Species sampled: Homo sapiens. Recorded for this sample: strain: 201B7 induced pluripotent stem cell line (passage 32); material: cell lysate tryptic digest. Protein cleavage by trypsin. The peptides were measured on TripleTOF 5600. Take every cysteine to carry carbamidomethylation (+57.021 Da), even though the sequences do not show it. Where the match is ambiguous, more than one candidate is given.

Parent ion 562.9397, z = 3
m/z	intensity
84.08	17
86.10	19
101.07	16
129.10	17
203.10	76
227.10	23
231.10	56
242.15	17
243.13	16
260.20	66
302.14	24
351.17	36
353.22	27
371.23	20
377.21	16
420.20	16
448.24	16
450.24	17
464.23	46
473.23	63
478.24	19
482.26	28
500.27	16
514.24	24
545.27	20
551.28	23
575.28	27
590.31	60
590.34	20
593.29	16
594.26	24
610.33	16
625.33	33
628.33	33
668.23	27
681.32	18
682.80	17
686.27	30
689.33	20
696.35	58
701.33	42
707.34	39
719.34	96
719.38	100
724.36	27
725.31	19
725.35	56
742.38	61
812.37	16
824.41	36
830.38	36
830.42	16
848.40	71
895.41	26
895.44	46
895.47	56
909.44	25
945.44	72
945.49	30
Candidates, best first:
#1 EKLEQNPEESQDIK | almost certain, 99%
Modified residues: none; Intensity explained: 37%; Cleavages seen: 7 of 13; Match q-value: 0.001; From protein: POU domain, class 5, transcription factor 1 (POU5F1, Q01860); Location: 127-140; Taxon: Homo sapiens; Observed mass: 1685.797 Da
Identified fragments:
260.20 y2
590.31 y5
848.40 y7
945.44 y8
473.23 y8 2+
371.23 b3
500.27 b4
628.33 b5
742.38 b6
129.10 y1-H2O
464.23 y8-H2O 2+
353.22 b3-H2O
482.26 b4-H2O
610.33 b5-H2O
724.36 b6-H2O
725.35 b6-NH3
686.27 internal PEESQD
84.08 immonium K-NH3
86.10 immonium L/I